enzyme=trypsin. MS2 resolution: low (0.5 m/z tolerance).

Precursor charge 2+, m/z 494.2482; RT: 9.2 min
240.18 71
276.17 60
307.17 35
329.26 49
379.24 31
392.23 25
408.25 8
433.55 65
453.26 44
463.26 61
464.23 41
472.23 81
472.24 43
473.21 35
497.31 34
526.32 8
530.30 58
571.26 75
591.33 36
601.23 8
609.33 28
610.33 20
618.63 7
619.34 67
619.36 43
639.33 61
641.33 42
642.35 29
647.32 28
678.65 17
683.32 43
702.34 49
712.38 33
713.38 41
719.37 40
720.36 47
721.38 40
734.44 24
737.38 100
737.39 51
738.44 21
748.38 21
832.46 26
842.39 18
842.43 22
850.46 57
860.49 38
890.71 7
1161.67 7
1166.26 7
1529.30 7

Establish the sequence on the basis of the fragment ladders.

Precursor: m/z 494.2482; charge: 2+; neutral mass: 986.482 Da.

y ladder, read from the C-terminal end, beginning with water plus a proton (19.018):
y2 276.17: +257.15 = a gap that could be A + W, or C(+57.02) + P, or E + K/Q, or R + T
y(n) 609.33: +333.16 = a gap that could be F + W, or M(+15.99) + W
y(n) 737.38: +128.05 = K/Q
y(n) 850.46: +113.08 = L/I
From the last y ion up to MH+: 137.03 = H

b series, reading in from the N-terminus, initial value a proton (1.007):
b(n) 379.24: +378.23 = a stretch that the mass alone does not identify
b(n) 526.32: +147.08 = F
b(n) 641.33: +115.01 = D
b(n) 712.38: +71.05 = A
Taking water and the last b ion from MH+ leaves 257.10 = a gap that could be A + W, or C(+57.02) + P, or E + K/Q, or R + T

From these steps alone: HL(K/Q)FDA[257.15 Da]. L stands for leucine or isoleucine, which have the same mass.

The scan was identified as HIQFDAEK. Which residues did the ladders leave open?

EK accounts for the 257.15 gap (calc. 257.138).
The peptide's calculated mass is 986.482 Da.

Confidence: 99%
Peak identities: 276.17 -> y2; 379.24 -> b3; 526.32 -> b4; 609.33 -> y5; 641.33 -> b5; 712.38 -> b6; 737.38 -> y6; 832.46 -> y7-18; 850.46 -> y7